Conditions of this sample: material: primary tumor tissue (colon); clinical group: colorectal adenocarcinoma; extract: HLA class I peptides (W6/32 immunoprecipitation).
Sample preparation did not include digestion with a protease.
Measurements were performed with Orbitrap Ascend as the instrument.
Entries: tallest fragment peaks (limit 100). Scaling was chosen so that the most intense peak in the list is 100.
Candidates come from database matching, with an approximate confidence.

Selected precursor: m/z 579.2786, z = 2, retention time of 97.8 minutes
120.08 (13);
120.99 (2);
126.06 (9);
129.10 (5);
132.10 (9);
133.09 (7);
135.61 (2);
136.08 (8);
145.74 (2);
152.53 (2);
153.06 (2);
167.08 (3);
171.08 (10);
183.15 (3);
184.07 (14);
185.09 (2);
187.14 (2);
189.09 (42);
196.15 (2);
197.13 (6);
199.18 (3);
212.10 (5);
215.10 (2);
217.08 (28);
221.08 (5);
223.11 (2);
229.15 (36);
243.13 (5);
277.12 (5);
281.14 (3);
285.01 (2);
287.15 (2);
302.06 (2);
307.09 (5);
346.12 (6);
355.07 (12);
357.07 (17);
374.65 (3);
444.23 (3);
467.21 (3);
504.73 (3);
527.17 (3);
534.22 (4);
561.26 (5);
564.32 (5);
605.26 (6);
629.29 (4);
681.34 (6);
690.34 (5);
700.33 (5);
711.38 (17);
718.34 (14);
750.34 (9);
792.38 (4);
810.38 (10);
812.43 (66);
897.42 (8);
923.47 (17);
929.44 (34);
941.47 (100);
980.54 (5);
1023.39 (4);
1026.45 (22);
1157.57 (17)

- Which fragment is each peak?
  - y_7+, 941.47
- y_6+, 812.43
- a_2+, 189.09
- b_2+, 217.08
- b_8+, 1026.45
- y_5+, 711.38
- y_7-H2O+, 923.47
- imm. F, 120.08
- y_1+, 132.10
- b_6+, 750.34
- b_7+, 897.42
- b_3+, 346.12
- int. FE, 277.12
- y_2-H2O+, 243.13
- y_4+, 564.32
- b_8-H2O++, 504.73

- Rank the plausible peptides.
  SEETFRFEL (99%)